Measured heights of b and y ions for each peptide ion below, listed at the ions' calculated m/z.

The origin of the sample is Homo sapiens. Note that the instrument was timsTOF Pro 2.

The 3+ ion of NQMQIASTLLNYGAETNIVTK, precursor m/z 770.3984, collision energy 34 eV
374.149 0.50 b3 | 502.208 0.40 b4 | 548.288 1.00 y10(2+) | 574.356 0.38 y5 | 615.292 0.66 b5 | 675.404 0.77 y6
686.329 0.23 b6 | 773.361 0.47 b7 | 804.446 0.72 y7 | 874.409 0.37 b8 | 875.483 0.37 y8 | 932.505 0.80 y9
968.523 0.53 y18(2+) | 987.493 0.25 b9 | 1095.568 0.97 y10 | 1100.577 0.50 b10 | 1209.611 0.49 y11 | 1214.620 0.20 b11
1322.695 0.10 y12

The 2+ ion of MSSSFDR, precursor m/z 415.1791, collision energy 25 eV
219.080 0.03 b2 | 290.146 0.02 y2 | 437.214 0.08 y3 | 524.246 0.20 y4 | 611.278 0.39 y5 | 698.310 1.00 y6

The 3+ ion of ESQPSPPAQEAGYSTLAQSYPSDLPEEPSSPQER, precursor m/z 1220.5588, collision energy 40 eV
304.162 0.34 y2 | 345.140 0.13 b3 | 529.225 0.35 b5 | 529.273 0.38 y4 | 578.267 1.00 y10(2+) | 616.305 0.40 y5
626.278 0.28 b6 | 634.810 0.08 y11(2+) | 692.323 0.44 y12(2+) | 703.337 0.22 y6 | 784.365 0.77 y14(2+) | 794.368 0.37 b8
800.390 0.80 y7 | 865.897 0.63 y15(2+) | 909.413 0.40 y16(2+) | 922.427 0.61 b9 | 929.432 0.35 y8 | 973.442 0.15 y17(2+)
1008.961 0.42 y18(2+) | 1051.469 0.14 b10 | 1058.475 0.20 y9 | 1116.027 0.45 y20(2+) | 1122.506 0.30 b11 | 1155.528 0.86 y10
1159.543 0.36 y21(2+) | 1179.528 0.08 b12 | 1241.074 0.34 y22(2+) | 1268.612 0.25 y11 | 1269.585 0.08 y23(2+) | 1342.591 0.34 b13
1369.625 0.32 y25(2+) | 1383.639 0.21 y12 | 1433.654 0.26 y26(2+) | 1470.671 0.07 y13 | 1567.724 0.45 y14 | 1643.755 0.15 b16

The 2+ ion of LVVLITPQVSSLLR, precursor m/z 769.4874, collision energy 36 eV
213.160 0.43 b2 | 288.203 0.23 y2 | 312.228 0.70 b3 | 425.312 0.74 b4 | 488.319 0.20 y4 | 538.396 0.64 b5
575.351 0.49 y5 | 639.444 0.62 b6 | 674.420 0.07 y6 | 736.497 0.35 b7 | 802.478 0.28 y7 | 864.555 0.16 b8
899.531 1.00 y8 | 1000.579 0.83 y9 | 1050.656 0.30 b10 | 1113.663 0.57 y10 | 1226.747 0.44 y11 | 1325.815 0.29 y12

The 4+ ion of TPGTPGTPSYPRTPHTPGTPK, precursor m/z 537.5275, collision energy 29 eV
199.108 0.58 b2 | 244.166 0.56 y2 | 250.147 0.10 y5(2+) | 256.129 0.44 b3 | 345.213 0.35 y3 | 357.177 0.96 b4
499.287 1.00 y5 | 511.251 0.83 b6 | 594.828 0.65 y11(2+) | 600.335 0.92 y6 | 606.804 0.40 b12(2+) | 612.299 0.50 b7
657.328 0.54 b13(2+) | 676.359 0.60 y12(2+) | 719.875 0.59 y13(2+) | 768.402 0.43 y14(2+) | 774.384 0.24 b15(2+) | 796.384 0.28 b9
818.926 0.21 y15(2+) | 824.908 0.55 b16(2+) | 834.447 0.43 y8 | 847.436 0.74 y16(2+) | 895.963 0.37 y17(2+) | 935.495 0.21 y9
946.487 0.20 y18(2+) | 1188.648 0.11 y11 | 1438.744 0.20 y13

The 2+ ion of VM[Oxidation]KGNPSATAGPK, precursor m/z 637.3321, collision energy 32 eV
247.111 0.39 b2 | 301.187 0.61 y3 | 372.224 0.21 y4 | 375.206 0.09 b3 | 432.228 0.10 b4 | 473.272 0.57 y5
544.309 0.20 y6 | 546.270 1.00 b5 | 631.341 0.64 y7 | 728.394 0.59 y8 | 842.437 0.39 y9 | 899.458 0.82 y10
973.477 0.51 b10 | 1027.553 0.42 y11 | 1030.499 0.11 b11

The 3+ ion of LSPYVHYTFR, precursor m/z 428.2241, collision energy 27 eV
362.182 0.54 y5(2+) | 411.716 0.78 y6(2+) | 423.235 0.29 y3 | 541.775 0.84 y8(2+) | 585.291 0.40 y9(2+) | 586.298 0.65 y4
723.357 0.62 y5 | 822.426 1.00 y6 | 860.430 0.45 b7 | 985.489 0.32 y7

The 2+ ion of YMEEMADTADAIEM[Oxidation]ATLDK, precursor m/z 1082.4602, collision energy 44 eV
262.140 0.38 y2 | 295.111 0.84 b2 | 375.224 0.75 y3 | 424.154 1.00 b3 | 476.271 0.70 y4 | 547.309 0.71 y5
553.196 0.97 b4 | 684.237 0.70 b5 | 694.344 0.36 y6 | 755.274 0.32 b6 | 823.387 0.82 y7 | 870.301 0.62 b7
936.471 0.56 y8 | 971.349 0.96 b8 | 1007.508 0.51 y9 | 1042.386 0.26 b9 | 1122.535 0.73 y10 | 1157.413 0.60 b10
1193.572 0.14 y11 | 1228.450 0.29 b11 | 1294.620 0.14 y12 | 1409.646 0.51 y13 | 1480.684 0.69 y14